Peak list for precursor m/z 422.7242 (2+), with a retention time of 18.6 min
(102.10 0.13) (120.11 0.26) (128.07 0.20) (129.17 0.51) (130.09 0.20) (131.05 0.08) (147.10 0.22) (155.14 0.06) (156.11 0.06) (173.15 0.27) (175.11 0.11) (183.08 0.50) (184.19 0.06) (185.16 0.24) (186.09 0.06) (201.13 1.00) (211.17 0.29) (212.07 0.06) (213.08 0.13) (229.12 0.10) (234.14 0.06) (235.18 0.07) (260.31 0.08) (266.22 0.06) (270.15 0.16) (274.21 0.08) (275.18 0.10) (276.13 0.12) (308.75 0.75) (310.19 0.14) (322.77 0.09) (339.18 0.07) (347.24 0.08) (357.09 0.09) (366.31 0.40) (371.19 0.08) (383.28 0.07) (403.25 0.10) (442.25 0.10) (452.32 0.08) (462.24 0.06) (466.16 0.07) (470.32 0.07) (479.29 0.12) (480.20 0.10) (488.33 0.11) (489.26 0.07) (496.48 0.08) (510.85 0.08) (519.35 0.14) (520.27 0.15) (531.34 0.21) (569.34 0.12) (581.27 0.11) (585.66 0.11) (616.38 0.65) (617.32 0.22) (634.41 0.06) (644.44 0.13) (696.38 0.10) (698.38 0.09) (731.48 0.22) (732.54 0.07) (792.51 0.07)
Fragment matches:
* 147.10 = y1+ +K
* 260.31 = y2+ +L
* 347.24 = y3+ +S
* 462.24 = y4+ +D
* 519.35 = y5+ +G
* 616.38 = y6+ +P
* 308.75 = y6++
* 229.12 = b2+ +DI
* 383.28 = b4+ +PG
* 698.38 = b7+ +DSL
* 129.17 = y1-H2O+
* 211.17 = b2-H2O+
* 201.13 = a2+
* 470.32 = a5+
* 617.32 = y6+ M+1
First choice: DIPGDSLK - 99%
Modified residues: none
Formula: C36H61N9O14
Theoretical neutral mass: 843.4338 Da
Cleavages seen: 6 of 7
Order not fixed by the main ion series: D1-I2

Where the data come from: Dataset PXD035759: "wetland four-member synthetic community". Cell pellets lysed in SDS/DTT buffer at 60 °C, TCA/acetone precipitation, filter-aided sample preparation with Trypsin/LysC digestion; 2D-LC-MS/MS, label-free, on an Orbitrap instrument. Conditions of this sample: organism: Ruminiclostridium cellulolyticum + Desulfovibrio vulgaris + Methanospirillum hungatei + Methanosaeta concilii; strain: H10 + Hildenborough + JF-1 + GP6; material: cells (quad-culture cell pellet); medium: modified VM medium with 10 g/L cellulose. The proteins underwent trypsin digestion. The mass spectrometer used was LTQ Orbitrap Elite, with HCD as the fragmentation method. Expect fragment mass errors of up to 0.5 m/z.